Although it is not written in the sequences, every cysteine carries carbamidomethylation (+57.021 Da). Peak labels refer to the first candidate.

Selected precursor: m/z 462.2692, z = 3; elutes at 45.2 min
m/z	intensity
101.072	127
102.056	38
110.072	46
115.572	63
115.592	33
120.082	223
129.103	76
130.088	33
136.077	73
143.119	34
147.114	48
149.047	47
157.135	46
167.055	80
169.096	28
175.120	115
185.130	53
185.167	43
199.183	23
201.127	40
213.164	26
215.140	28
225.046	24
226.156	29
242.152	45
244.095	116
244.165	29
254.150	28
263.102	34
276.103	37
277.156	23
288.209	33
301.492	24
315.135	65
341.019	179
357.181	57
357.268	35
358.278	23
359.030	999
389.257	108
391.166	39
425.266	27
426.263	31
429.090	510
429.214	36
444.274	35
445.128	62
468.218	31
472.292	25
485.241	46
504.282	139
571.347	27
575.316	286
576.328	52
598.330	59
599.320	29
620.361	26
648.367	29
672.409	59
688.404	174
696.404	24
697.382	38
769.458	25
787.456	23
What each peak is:
m/z 175.120: y(1)+
m/z 288.209: y(2)+
m/z 389.257: y(3)+
m/z 504.282: y(4)+
m/z 575.316: y(5)+
m/z 688.404: y(6)+
m/z 787.456: y(7)+
m/z 242.152: b(2)+
m/z 357.181: b(3)+
m/z 485.241: b(5)+
m/z 598.330: b(6)+
m/z 697.382: b(7)+
m/z 769.458: y(7)-H2O+
m/z 468.218: b(5)-NH3+
m/z 244.095: internal-DAG
m/z 101.072: imm(Q)
Best match: IQDAGLVLADTLR [0.99]
Precursor error: +9.8 ppm; Bonds covered: 10 of 12; Source protein: Hydroxyacid-oxoacid transhydrogenase, mitochondrial (ADHFE1, Q8IWW8); Measured neutral mass: 1383.786 Da

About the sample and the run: Source organism: Homo sapiens. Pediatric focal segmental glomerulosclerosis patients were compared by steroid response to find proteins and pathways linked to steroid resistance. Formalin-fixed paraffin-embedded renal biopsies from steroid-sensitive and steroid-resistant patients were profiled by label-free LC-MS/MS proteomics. The sample was digested using trypsin. The instrument was Q Exactive HF, and the fragmentation method was HCD.